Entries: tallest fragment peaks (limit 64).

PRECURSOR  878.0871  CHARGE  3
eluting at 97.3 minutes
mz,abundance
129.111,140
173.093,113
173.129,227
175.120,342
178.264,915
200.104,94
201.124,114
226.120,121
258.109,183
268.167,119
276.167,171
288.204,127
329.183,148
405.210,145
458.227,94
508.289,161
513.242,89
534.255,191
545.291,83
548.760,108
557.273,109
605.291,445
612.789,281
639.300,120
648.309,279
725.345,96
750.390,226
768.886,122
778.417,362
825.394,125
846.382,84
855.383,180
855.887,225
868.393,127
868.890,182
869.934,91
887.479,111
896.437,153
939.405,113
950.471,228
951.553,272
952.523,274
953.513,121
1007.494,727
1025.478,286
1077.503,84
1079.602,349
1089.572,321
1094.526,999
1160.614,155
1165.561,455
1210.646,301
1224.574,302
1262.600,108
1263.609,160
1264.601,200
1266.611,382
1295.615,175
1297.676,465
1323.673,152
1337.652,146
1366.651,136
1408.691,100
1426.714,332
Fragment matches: 175.120: y(1) | 288.204: y(2) | 508.289: y(4) | 750.390: y(6) | 950.471: y(8) | 1007.494: y(9) | 1094.526: y(10) | 1165.561: y(11) | 1266.611: y(12) | 1337.652: y(13) | 1408.691: y(14) | 173.093: b(2) | 825.394: b(7) | 896.437: b(8) | 1025.478: b(9) | 513.242: b(9)++ | 548.760: b(10)++ | 1224.574: b(11) | 612.789: b(11)++ | 1295.615: b(12) | 648.309: b(12)++ | 1366.651: b(13) | 1077.503: y(10)-NH3 | 268.167: b(3)-H2O | 639.300: b(12)-H2O++ | 725.345: b(14)-H2O++ | 200.104: AQ internal | 258.109: GAE internal
Peptide matches:
* ATILC(+57.02)HEAEAQAATASGAENQGYLR 0.99
Elemental formula: C109H174N34O40S; Monoisotopic mass: 2631.2347 Da; Precursor mass error: +1.8 ppm; Matched intensity: 46%; Cleavages seen: 16 of 24; Source protein: quorum-quenching N-acyl-homoserine lactonase (RHE_PD00028, Q8KKV8); Location: 115-139; Species: Rhizobium etli; Order taken from the database: A1-T2, I3-E7, A18-E19, N20-Q21, G22-Y23

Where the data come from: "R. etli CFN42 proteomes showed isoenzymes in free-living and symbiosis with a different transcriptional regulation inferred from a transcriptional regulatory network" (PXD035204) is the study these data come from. Sample organism: Rhizobium etli CFN 42. Conditions of this sample: strain: CFN42; material: bacteroids from root nodules; setting: symbiosis with Phaseolus vulgaris; time: 18 days post-inoculation. Digested with trypsin. Recorded with HCD fragmentation (instrument: LTQ).